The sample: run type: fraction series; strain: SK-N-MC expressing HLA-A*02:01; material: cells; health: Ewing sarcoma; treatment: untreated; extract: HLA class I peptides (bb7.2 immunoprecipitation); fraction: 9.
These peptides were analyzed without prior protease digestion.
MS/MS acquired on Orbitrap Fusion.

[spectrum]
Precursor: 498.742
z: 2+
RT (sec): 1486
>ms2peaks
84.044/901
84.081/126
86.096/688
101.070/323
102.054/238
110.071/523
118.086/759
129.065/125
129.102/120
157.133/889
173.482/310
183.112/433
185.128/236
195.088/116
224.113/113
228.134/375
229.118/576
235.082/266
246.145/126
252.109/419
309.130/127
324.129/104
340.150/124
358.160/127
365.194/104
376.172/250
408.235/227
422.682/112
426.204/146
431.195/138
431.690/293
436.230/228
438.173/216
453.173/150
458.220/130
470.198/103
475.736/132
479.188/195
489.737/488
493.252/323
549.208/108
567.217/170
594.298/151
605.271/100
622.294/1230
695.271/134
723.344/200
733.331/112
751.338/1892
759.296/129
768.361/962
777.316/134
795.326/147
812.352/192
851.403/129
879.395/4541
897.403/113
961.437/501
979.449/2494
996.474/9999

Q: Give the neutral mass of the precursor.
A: (m/z − 1.00728) × 2 = 995.469 Da.

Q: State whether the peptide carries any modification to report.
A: No, there is none to report.

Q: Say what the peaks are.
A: 118.086 y1 +V; 246.145 y2 +Q; 812.352 y7; 185.128 b2 +AL; 436.230 b4 +NH; 493.252 b5 +G; 622.294 b6 +E; 751.338 b7 +E; 376.172 b7²⁺; 879.395 b8 +Q; 228.134 y2-H2O; 229.118 y2-NH3; 358.160 y3-NH3; 795.326 y7-NH3; 605.271 b6-NH3; 733.331 b7-H2O; 431.195 b8-H2O²⁺; 431.690 b8-NH3²⁺; 157.133 a2; 408.235 a4; 594.298 a6; 723.344 a7; 851.403 a8; 489.737 precursor-H2O²⁺; 996.474 precursor; 309.130 internal-NHG; 324.129 internal-HGE; 365.194 internal-LNH; 438.173 internal-NHGE; 453.173 internal-HGEE; 84.044 immonium E-H2O; 86.096 immonium L/I; 101.070 immonium Q; 102.054 immonium E; 110.071 immonium H

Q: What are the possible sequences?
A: ALNHGEEQV
Assignment confidence: confident
Alternative assignments: none found

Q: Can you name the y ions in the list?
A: y1, y2 and y7.